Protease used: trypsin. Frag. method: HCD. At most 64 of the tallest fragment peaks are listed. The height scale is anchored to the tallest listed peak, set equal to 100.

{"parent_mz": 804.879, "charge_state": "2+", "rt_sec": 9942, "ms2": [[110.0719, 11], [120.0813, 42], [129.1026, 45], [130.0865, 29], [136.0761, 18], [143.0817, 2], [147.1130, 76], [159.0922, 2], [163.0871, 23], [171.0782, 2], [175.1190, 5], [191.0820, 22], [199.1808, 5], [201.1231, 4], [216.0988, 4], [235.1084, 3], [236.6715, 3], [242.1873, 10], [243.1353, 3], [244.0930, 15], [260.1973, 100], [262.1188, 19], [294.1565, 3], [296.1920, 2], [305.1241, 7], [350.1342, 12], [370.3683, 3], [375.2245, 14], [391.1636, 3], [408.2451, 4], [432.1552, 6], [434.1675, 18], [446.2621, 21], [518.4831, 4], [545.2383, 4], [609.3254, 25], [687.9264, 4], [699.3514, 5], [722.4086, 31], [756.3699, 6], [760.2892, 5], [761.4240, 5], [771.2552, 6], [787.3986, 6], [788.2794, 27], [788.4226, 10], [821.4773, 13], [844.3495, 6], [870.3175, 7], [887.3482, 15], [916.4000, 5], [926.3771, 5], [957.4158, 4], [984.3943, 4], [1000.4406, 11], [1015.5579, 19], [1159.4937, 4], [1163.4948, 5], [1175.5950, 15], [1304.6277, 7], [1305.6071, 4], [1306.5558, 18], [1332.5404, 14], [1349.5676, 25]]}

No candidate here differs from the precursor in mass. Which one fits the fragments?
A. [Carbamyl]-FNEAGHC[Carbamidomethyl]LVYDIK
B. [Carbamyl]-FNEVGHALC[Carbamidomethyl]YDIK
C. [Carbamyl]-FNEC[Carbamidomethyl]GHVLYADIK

C, peptide [Carbamyl]-FNEC[Carbamidomethyl]GHVLYADIK. In terms of matched b and y ions, the counts are 9 for A, 9 for B and 18 for C.

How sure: 99%
Explained peaks: immonium H = 110.0719; immonium F = 120.0813; y1-H2O+ = 129.1026; y1-NH3+ = 130.0865; immonium Y = 136.0761; y1+ = 147.1130; a1+ = 163.0871; b1+ = 191.0820; int NE-CO = 216.0988; int YA = 235.1084; y2-H2O+ = 242.1873; int NE = 244.0930; y2+ = 260.1973; int GHV = 294.1565; b2+ = 305.1241; int YAD = 350.1342; y3+ = 375.2245; b3+ = 434.1675; y4+ = 446.2621; y5+ = 609.3254; y6+ = 722.4086; a6+ = 760.2892; b6-NH3+ = 771.2552; b6+ = 788.2794; y7+ = 821.4773; b7-NH3+ = 870.3175; b7+ = 887.3482; b8+ = 1000.4406; y9+ = 1015.5579; b9+ = 1163.4948; y10+ = 1175.5950; y11+ = 1304.6277; b11-NH3+ = 1332.5404; b11+ = 1349.5676